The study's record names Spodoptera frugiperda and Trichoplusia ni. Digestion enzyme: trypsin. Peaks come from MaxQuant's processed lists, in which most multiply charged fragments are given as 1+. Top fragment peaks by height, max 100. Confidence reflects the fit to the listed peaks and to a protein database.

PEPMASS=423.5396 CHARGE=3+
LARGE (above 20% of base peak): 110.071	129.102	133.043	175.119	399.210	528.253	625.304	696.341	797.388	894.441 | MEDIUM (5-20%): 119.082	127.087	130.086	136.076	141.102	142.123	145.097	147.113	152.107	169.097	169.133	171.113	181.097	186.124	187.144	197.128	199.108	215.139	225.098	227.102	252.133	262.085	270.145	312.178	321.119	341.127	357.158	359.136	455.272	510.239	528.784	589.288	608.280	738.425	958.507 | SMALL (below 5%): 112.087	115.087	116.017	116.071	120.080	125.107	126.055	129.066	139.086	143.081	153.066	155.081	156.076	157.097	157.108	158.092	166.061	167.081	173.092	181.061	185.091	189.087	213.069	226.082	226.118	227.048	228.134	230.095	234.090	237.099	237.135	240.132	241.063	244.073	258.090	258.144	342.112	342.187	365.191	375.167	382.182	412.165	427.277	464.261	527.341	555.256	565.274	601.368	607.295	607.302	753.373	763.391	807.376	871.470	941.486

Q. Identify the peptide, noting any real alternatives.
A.
1. LTC[Carbamidomethyl]PTAPESHR (0.99)

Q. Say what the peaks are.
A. y1 at 175.12, y2 at 312.18, y3 at 399.21, y4 at 528.25, y5 at 625.30, y6 at 696.34, y7 at 797.39, y8 at 894.44, b2 at 215.14, b3 at 375.17, y1-H2O at 157.11, y1-NH3 at 158.09, y3-NH3 at 382.18, y4-H2O at 510.24, y5-H2O at 607.30, y5-NH3 at 608.28, b2-H2O at 197.13, b3-H2O at 357.16, b5-H2O at 555.26, a2 at 187.14, int AP-CO at 141.10, int TA-CO at 145.10, int TA-H2O at 155.08, int AP at 169.10, int PT-CO at 171.11, int TA at 173.09, int PT-H2O at 181.10, int PT at 199.11, int SH at 225.10, int PE at 227.10, int C[Carbamidomethyl]P-CO at 230.10, int TC[Carbamidomethyl]-CO at 234.09, int TC[Carbamidomethyl]-H2O at 244.07, int PTA-H2O at 252.13, int C[Carbamidomethyl]P at 258.09, int TC[Carbamidomethyl] at 262.09, int PTA at 270.15, int TC[Carbamidomethyl]P-H2O at 341.13, int TC[Carbamidomethyl]P at 359.14, imm(H) at 110.07, imm(R-NH3) at 112.09, imm(C(cam)) at 133.04

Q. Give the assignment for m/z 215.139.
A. Identity of m/z 215.139: b2 - the first 2 residues (LT), charge 1+.

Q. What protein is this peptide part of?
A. Uncharacterized protein LOC118280365 (LOC118280365, A0A9R0F2H4, Spodoptera frugiperda), residues 607 to 617 (not unique: other genes encoding it, 2).